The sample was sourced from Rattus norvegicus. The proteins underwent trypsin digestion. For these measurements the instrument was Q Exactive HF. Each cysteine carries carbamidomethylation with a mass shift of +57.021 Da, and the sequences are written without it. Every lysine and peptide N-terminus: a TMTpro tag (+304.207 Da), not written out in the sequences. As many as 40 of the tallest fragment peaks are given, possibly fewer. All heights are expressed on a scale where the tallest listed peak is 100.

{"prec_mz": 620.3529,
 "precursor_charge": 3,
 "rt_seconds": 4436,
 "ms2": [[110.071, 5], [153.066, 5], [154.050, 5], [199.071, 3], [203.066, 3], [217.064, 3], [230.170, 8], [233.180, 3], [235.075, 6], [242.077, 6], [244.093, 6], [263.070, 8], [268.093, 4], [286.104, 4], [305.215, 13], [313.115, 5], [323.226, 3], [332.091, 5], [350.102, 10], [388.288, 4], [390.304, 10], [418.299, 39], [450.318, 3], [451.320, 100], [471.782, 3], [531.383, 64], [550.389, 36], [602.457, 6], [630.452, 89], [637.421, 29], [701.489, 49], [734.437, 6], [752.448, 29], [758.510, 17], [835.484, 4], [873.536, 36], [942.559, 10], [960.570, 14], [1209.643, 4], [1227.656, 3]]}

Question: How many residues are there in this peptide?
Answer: It has 12 residues.

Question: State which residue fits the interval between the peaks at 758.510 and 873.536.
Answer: Gap 115.026: aspartate (D), residue mass 115.027.

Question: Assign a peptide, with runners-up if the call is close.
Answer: ILVAGDSM(ox)DSVK
Chance of being right: 99%
Competing matches: none

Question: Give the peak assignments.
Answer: 203.066 int(DS) | 217.064 int(SM(ox)-H2O) | 235.075 int(SM(ox)) | 244.093 int(AGD) | 263.070 int(M(ox)D) | 305.215 intact tag | 332.091 int(DSM(ox)-H2O) | 350.102 int(DSM(ox)) | 390.304 a1 | 418.299 b1 | 451.320 y1 | 531.383 b2 | 550.389 y2 | 602.457 a3 | 630.452 b3 | 637.421 y3 | 701.489 b4 | 734.437 y4-H2O | 752.448 y4 | 758.510 b5 | 835.484 y5-CH4SO | 873.536 b6 | 942.559 b7-H2O | 960.570 b7

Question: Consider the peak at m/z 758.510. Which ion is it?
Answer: m/z 758.510 is identified as b5, representing the first 5 residues (ILVAG), charge 1+.

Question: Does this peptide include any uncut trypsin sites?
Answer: Missed cleavages: none.

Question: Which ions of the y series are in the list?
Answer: y1, y2, y3 and y4.